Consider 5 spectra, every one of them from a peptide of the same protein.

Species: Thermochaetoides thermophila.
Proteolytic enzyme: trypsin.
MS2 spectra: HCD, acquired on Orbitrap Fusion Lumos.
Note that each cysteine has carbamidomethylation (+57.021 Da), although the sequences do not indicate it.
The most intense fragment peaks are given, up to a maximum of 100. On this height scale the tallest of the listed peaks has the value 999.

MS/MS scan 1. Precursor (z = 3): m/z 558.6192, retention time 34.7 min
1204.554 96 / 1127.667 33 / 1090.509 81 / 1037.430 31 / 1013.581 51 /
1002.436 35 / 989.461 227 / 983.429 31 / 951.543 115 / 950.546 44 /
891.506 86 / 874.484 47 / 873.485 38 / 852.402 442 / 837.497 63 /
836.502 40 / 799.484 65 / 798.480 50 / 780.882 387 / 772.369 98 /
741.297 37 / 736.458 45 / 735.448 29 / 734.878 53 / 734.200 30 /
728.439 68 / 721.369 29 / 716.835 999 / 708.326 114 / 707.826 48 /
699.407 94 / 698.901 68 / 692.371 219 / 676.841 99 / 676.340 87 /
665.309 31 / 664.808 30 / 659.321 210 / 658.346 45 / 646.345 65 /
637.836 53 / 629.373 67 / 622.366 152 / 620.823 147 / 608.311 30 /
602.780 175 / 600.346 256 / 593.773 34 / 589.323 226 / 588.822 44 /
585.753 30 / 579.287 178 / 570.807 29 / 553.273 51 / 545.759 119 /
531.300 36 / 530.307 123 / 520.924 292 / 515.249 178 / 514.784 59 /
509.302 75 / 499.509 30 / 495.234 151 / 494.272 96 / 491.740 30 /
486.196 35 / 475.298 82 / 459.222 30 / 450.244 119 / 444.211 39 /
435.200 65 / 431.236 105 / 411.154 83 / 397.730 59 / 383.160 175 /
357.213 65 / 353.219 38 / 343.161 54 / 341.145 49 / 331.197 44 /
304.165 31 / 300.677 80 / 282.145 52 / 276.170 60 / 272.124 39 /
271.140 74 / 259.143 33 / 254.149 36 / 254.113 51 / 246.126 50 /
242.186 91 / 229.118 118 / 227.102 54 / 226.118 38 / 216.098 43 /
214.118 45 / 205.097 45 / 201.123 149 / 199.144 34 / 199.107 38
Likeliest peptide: LKDINTHCLEQFR, probability 99%
Interpreted peaks:
201.123	DI-CO internal
216.098	NT internal
229.118	DI internal
242.186	b2
343.161	DIN internal
357.213	b3
444.211	DINT internal
450.244	y3
491.740	b8++
495.234	y7++
520.924	y12+++
545.759	y8++
579.287	y4
593.773	y9-H2O++
602.780	y9++
659.321	y10++
676.841	b11++
692.371	y5
707.826	y11-H2O++
708.326	y11-NH3++
716.835	y11++
772.369	y12-NH3++
780.882	y12++
852.402	y6
989.461	y7
1090.509	y8
1204.554	y9

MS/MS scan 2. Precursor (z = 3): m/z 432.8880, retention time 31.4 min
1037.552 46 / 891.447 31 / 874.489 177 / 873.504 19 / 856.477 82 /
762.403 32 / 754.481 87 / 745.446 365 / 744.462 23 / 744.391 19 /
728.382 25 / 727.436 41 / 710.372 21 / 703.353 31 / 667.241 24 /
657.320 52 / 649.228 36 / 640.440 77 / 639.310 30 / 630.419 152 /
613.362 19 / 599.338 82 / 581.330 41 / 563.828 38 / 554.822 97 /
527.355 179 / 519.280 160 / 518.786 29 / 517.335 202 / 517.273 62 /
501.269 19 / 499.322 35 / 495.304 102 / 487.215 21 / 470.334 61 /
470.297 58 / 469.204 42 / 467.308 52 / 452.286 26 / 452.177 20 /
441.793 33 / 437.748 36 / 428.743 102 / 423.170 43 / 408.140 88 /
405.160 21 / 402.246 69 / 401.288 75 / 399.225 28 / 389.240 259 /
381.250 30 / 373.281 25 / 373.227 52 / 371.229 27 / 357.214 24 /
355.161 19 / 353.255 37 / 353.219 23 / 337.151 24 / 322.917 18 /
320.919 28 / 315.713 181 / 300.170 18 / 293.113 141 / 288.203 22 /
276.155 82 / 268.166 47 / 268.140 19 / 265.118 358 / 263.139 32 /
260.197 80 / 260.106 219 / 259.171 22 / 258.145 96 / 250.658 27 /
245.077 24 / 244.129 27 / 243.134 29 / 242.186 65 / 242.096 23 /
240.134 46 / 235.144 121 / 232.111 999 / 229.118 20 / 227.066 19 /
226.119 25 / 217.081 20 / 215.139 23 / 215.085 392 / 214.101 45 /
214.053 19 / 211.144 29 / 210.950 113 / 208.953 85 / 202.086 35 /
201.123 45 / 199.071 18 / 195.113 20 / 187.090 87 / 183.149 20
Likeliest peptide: CVYEN[Deamidated]LKLEK, probability 99%
Interpreted peaks:
201.123	N[Deamidated]L-CO internal
215.139	LE-CO internal
217.081	EN[Deamidated]-CO internal
227.066	EN[Deamidated]-H2O internal
229.118	N[Deamidated]L internal
232.111	a2
235.144	VY-CO internal
242.096	b2-H2O
242.186	LK internal
243.134	LE internal
245.077	EN[Deamidated] internal
250.658	y4-NH3++
258.145	y2-H2O
259.171	y4++
260.106	b2
263.139	VY internal
265.118	YE-CO internal
276.155	y2
293.113	YE internal
315.713	y5++
357.214	N[Deamidated]LK internal
371.229	y3-H2O
373.227	y6++
389.240	y3
405.160	b3-H2O
408.140	YEN[Deamidated] internal
423.170	b3
428.743	y7-H2O++
437.748	y7++
470.297	N[Deamidated]LKL internal
499.322	y4-H2O
517.335	y4
519.280	y8++
630.419	y5
649.228	b5-H2O
667.241	b5
727.436	y6-H2O
745.446	y6
856.477	y7-H2O
874.489	y7
1037.552	y8

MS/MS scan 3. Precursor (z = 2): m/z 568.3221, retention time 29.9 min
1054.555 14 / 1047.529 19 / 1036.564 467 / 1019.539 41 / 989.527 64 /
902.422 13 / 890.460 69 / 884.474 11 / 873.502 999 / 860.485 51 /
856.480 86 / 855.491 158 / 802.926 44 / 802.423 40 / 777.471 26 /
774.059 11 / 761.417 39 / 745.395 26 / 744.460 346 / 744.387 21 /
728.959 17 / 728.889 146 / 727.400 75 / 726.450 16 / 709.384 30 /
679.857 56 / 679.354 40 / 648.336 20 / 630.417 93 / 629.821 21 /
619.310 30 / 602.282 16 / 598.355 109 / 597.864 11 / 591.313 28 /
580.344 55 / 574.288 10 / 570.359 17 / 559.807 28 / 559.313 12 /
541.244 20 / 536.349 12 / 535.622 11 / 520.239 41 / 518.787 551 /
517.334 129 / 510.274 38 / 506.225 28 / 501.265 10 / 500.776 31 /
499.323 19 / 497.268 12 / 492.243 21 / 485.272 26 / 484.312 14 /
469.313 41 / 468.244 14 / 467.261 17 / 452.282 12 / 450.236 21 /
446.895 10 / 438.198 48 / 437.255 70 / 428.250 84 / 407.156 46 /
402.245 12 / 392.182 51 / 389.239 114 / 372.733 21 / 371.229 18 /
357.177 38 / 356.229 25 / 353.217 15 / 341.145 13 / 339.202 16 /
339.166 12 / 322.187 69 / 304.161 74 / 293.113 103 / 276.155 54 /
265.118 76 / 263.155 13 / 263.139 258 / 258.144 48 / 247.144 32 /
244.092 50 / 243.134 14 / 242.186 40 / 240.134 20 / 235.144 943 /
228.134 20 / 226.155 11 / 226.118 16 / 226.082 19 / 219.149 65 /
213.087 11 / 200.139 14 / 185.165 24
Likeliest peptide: VYENLKLEK, probability 99%
Interpreted peaks:
200.139	NL-CO internal
226.082	EN-H2O internal
228.134	NL internal
235.144	a2
242.186	LK internal
243.134	LE internal
244.092	EN internal
258.144	y2-H2O
263.139	b2
265.118	YE-CO internal
276.155	y2
293.113	YE internal
339.166	ENL-H2O internal
356.229	NLK internal
357.177	ENL internal
371.229	y3-H2O
372.733	y6++
389.239	y3
392.182	b3
407.156	YEN internal
428.250	y7-H2O++
437.255	y7++
469.313	NLKL internal
484.312	LKLE internal
485.272	ENLK internal
499.323	y4-H2O
506.225	b4
510.274	y8-NH3++
517.334	y4
518.787	y8++
520.239	YENL internal
559.313	prec-H2O++
559.807	prec-NH3++
591.313	a5
602.282	b5-NH3
619.310	b5
630.417	y5
726.450	y6-H2O
744.460	y6
855.491	y7-H2O
856.480	y7-NH3
860.485	b7
873.502	y7
989.527	b8
1019.539	y8-NH3
1036.564	y8

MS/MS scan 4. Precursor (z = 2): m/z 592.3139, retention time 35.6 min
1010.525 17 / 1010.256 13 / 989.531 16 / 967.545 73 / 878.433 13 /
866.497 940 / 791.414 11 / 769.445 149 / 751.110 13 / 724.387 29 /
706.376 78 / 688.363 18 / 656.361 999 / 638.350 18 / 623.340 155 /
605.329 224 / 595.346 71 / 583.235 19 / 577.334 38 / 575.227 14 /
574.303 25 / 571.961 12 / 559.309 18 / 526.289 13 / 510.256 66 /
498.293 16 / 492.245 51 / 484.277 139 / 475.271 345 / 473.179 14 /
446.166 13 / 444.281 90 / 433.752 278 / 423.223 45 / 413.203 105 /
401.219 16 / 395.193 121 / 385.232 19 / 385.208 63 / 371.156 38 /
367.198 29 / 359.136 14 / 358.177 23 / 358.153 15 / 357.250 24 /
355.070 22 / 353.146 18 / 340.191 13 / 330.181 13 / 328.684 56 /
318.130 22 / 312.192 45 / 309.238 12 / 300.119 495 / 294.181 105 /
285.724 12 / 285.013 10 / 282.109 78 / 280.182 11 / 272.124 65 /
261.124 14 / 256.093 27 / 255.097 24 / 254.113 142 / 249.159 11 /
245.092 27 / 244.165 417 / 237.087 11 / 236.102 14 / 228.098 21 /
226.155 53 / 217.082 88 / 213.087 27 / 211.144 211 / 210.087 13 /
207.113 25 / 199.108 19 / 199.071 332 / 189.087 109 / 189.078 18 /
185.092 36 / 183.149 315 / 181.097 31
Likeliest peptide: DTTPLPDSIPK, probability 99%
Interpreted peaks:
181.097	TP-H2O internal
183.149	PL-CO internal
185.092	PD-CO internal
189.087	a2
199.071	b2-H2O
199.108	TP internal
211.144	PL internal
213.087	PD internal
217.082	b2
226.155	y2-H2O
244.165	y2
294.181	TPL-H2O internal
300.119	b3-H2O
312.192	TPL internal
318.130	b3
328.684	y6++
357.250	y3
413.203	LPDS internal
423.223	PLPD internal
433.752	y8++
444.281	y4
475.271	y9-H2O++
484.277	y9++
510.256	b5-H2O
526.289	y10-NH3++
559.309	y5
623.340	PLPDSI internal
638.350	y6-H2O
656.361	y6
769.445	y7
866.497	y8
967.545	y9

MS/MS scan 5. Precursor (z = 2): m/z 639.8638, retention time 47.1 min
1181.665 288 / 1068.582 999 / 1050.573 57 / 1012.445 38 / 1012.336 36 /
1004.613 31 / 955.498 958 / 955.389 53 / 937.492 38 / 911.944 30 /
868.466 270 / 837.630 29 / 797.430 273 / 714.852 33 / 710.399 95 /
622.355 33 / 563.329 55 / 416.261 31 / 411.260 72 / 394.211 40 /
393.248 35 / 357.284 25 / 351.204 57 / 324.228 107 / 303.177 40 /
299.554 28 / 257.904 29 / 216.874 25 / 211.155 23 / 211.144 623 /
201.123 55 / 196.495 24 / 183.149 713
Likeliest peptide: PLLSASFFIGAR, probability 99%
Interpreted peaks:
183.149	a2
201.123	LS internal
211.144	b2
303.177	y3
324.228	b3
393.248	b4-H2O
411.260	b4
416.261	y4
563.329	y5
710.399	y6
797.430	y7
868.466	y8
937.492	y9-H2O
955.498	y9
1050.573	y10-H2O
1068.582	y10
1181.665	y11

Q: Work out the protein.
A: NADH-ubiquinone oxidoreductase (CTHT_0010950, G0S0R3, Chaetomium thermophilum).

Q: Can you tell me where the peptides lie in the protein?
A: DTTPLPDSIPK (15-25), PLLSASFFIGAR (35-46), LKDINTHCLEQFR (84-96), CVYENLKLEK (122-131), VYENLKLEK (123-131).

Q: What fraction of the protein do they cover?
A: That is 46 of 186 residues, so 25%.